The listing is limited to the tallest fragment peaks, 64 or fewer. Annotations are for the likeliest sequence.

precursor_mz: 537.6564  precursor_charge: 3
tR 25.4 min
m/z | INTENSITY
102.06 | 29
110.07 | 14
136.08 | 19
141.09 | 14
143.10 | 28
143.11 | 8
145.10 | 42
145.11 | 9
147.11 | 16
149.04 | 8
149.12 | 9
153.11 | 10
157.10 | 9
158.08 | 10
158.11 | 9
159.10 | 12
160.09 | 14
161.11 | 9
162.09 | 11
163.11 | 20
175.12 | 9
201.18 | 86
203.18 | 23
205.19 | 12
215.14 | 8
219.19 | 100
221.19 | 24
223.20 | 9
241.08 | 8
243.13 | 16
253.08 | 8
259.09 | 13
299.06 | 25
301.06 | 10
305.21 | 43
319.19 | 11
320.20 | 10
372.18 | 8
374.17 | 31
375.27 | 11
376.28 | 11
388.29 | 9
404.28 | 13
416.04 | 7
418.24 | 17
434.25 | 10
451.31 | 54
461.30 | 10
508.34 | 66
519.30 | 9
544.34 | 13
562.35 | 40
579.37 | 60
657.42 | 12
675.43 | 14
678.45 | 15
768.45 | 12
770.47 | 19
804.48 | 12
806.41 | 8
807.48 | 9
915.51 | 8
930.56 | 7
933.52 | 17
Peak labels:
m/z 451.31: y1+
m/z 508.34: y2+
m/z 579.37: y3+
m/z 678.45: y4+
m/z 807.48: y5+
m/z 562.35: b2+
m/z 675.43: b3+
m/z 804.48: b4+
m/z 933.52: b5+
m/z 544.34: b2-H2O+
m/z 657.42: b3-H2O+
m/z 915.51: b5-H2O+
m/z 102.06: a1+
m/z 372.18: internal LEE
m/z 305.21: cleaved tag
Proposed peptide: EK[iTRAQ8plex]LEEVAGK[iTRAQ8plex]
Certainty: 0.99
Not ruled out: none
Mass error: -1.7 ppm
Matched intensity: 33%
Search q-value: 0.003
Measured neutral mass: 1609.947 Da
Order not fixed by the main ion series: E1-K2

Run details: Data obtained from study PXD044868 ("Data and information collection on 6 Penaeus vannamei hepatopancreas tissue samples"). This one is from Penaeus vannamei. Recorded for this sample: material: hepatopancreas; treatment: white spot syndrome virus infection; time: 12 h post infection. Peptides were generated by digestion with trypsin. MS instrument: Q Exactive HF.